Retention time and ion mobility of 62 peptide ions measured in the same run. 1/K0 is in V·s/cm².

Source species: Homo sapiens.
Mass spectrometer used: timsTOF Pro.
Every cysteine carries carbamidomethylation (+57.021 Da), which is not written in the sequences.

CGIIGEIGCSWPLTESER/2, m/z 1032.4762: 82.5 min, 1/K0 1.177
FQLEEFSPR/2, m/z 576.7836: 57.9 min, 1/K0 0.903
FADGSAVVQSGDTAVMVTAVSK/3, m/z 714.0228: 65.2 min, 1/K0 0.987
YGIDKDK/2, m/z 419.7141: 6.4 min, 1/K0 0.771
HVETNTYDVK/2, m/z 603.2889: 18.2 min, 1/K0 0.947
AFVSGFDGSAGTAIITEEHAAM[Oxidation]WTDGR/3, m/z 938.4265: 76.2 min, 1/K0 1.010
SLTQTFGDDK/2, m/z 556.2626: 33.6 min, 1/K0 0.879
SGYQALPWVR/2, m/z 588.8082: 60.1 min, 1/K0 0.905
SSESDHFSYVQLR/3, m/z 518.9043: 43.4 min, 1/K0 0.831
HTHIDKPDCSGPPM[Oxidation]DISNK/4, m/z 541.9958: 24.2 min, 1/K0 0.812
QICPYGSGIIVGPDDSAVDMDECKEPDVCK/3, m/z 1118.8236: 66.9 min, 1/K0 1.068
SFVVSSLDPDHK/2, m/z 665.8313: 46.0 min, 1/K0 0.990
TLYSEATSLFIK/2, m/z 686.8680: 78.9 min, 1/K0 0.990
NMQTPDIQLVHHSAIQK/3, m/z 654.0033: 43.2 min, 1/K0 0.903
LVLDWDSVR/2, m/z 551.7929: 65.9 min, 1/K0 0.885
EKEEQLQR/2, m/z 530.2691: 1.1 min, 1/K0 0.831
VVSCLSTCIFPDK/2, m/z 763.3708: 61.3 min, 1/K0 1.048
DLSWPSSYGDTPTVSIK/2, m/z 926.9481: 73.6 min, 1/K0 1.135
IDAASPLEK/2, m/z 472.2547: 33.2 min, 1/K0 0.815
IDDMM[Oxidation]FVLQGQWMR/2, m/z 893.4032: 86.3 min, 1/K0 1.093
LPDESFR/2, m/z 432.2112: 37.2 min, 1/K0 0.782
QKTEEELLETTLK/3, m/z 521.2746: 49.0 min, 1/K0 0.805
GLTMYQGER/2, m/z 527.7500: 32.0 min, 1/K0 0.885
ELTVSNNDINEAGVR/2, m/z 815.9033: 44.5 min, 1/K0 1.042
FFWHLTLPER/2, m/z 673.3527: 73.0 min, 1/K0 0.965
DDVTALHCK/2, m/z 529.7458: 20.5 min, 1/K0 0.874
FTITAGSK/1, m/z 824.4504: 29.2 min, 1/K0 1.061
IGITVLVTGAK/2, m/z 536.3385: 61.6 min, 1/K0 0.893
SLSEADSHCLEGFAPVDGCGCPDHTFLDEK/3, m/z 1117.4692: 65.7 min, 1/K0 1.105
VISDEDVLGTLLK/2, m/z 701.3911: 82.4 min, 1/K0 0.985
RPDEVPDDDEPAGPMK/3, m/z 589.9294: 34.0 min, 1/K0 0.824
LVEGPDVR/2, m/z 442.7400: 28.9 min, 1/K0 0.793
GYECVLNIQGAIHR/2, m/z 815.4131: 56.9 min, 1/K0 1.104
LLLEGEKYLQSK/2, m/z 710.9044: 48.8 min, 1/K0 1.030
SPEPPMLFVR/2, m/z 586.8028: 63.1 min, 1/K0 0.889
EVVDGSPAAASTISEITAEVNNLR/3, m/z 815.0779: 93.1 min, 1/K0 1.004
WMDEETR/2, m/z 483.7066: 27.9 min, 1/K0 0.823
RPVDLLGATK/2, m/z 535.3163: 34.4 min, 1/K0 0.853
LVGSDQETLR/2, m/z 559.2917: 30.1 min, 1/K0 0.872
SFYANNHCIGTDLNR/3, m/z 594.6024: 40.0 min, 1/K0 0.820
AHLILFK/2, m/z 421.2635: 42.2 min, 1/K0 0.796
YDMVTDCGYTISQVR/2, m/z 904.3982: 57.8 min, 1/K0 1.111
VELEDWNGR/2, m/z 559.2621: 43.8 min, 1/K0 0.882
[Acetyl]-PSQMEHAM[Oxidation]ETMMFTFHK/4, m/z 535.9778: 77.1 min, 1/K0 0.824
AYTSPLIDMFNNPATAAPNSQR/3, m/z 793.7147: 81.5 min, 1/K0 0.941
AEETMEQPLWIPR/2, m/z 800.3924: 67.7 min, 1/K0 1.009
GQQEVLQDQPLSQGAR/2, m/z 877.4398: 41.5 min, 1/K0 1.078
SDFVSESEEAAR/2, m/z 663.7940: 37.9 min, 1/K0 0.954
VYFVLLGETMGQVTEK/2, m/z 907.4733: 88.0 min, 1/K0 1.132
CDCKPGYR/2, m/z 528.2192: 1.4 min, 1/K0 0.823
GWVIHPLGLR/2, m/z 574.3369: 59.6 min, 1/K0 0.923
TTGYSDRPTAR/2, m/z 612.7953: 13.9 min, 1/K0 0.910
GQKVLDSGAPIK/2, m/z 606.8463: 27.4 min, 1/K0 0.936
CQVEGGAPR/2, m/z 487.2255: 14.3 min, 1/K0 0.820
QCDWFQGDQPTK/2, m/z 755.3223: 44.0 min, 1/K0 1.008
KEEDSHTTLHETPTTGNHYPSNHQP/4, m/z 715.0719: 22.9 min, 1/K0 0.962
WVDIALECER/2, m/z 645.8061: 58.9 min, 1/K0 0.937
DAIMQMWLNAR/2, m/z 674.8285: 81.1 min, 1/K0 0.948
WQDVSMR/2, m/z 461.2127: 33.3 min, 1/K0 0.802
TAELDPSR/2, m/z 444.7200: 19.9 min, 1/K0 0.820
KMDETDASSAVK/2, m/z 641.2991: 19.6 min, 1/K0 0.926
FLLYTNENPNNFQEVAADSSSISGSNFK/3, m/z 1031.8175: 81.1 min, 1/K0 1.092